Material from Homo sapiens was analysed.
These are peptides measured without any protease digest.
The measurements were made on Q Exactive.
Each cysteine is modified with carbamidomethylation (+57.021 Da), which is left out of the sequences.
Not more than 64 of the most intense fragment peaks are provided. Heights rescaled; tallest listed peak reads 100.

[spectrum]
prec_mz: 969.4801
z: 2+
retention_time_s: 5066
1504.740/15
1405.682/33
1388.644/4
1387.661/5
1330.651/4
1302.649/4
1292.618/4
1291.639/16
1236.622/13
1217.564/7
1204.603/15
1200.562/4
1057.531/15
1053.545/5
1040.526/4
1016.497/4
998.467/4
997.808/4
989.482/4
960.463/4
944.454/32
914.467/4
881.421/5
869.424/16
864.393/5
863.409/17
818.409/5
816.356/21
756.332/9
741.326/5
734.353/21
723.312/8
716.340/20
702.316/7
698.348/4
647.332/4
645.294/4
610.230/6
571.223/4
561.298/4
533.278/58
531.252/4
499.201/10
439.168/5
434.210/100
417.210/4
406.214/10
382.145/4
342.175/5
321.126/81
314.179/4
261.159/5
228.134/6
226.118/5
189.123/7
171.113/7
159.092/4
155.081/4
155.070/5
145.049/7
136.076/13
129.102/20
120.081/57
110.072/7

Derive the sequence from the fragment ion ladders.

The precursor at m/z 969.4801, charge 2+, has a neutral mass of 1936.946 Da.

For the y series, read from the C-terminus and start from water plus a proton (19.018):
y2 189.123: +170.105 = a gap (could be A + V, or G + L/I, in either order)
y(n) 417.210: +228.087 = a gap (could be M + P, or N + N, in either order)
y(n) 531.252: +114.042 = tentatively N, or G + G
y(n) 645.294: +114.042 = tentatively N, or G + G
y(n) 702.316: +57.022 = G
y(n) 816.356: +114.040 = tentatively N, or G + G
y(n) 944.454: +128.098 = K
y(n) 1057.531: +113.077 = L/I
y(n) 1204.603: +147.072 = F
y(n) 1291.639: +87.036 = S
y(n) 1405.682: +114.043 = N
y(n) 1504.740: +99.058 = V
Beyond the last y ion, up to the whole peptide (MH+): 433.21 = a gap (residues unknown)

b ladder as read from the N-terminus, with a proton (1.007) as the base:
b(n) 321.126: +320.119 = a gap (residues unknown)
b(n) 434.210: +113.084 = L/I
b(n) 533.278: +99.068 = V
b(n) 734.353: +201.075 = a gap (could be N + S, in either order)
b(n) 881.421: +147.068 = F

From these steps alone: {320.119}LVNSFLK{114.040}G{114.042}{114.042}{228.087}{170.105}. Read L as L or I.

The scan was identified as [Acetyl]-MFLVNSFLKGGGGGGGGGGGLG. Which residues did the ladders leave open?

320.119 = [Acetyl]-MF (calculated 320.119)
114.040 = GG (calculated 114.043)
114.042 = GG (calculated 114.043)
114.042 = GG (calculated 114.043)
228.087 = GGGG (calculated 228.086)
170.105 = LG (calculated 170.106)
Total: 1936.947 Da calculated, 1936.946 Da from the precursor.

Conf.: confident
Peak annotations: 120.081 is imm. F, 171.113 is y2-H2O, 189.123 is y2, 228.134 is y3-H2O, 261.159 is int FL, 321.126 is b2, 406.214 is a3, 417.210 is y6, 434.210 is b3, 531.252 is y8, 533.278 is b4, 645.294 is y10, 702.316 is y11, 716.340 is b6-H2O, 734.353 is b6, 816.356 is y13, 818.409 is b18^2+, 863.409 is b7-H2O, 864.393 is b7-NH3, 881.421 is b7, 944.454 is y14, 1057.531 is y15, 1204.603 is y16, 1291.639 is y17, 1387.661 is y18-H2O, 1388.644 is y18-NH3, 1405.682 is y18, 1504.740 is y19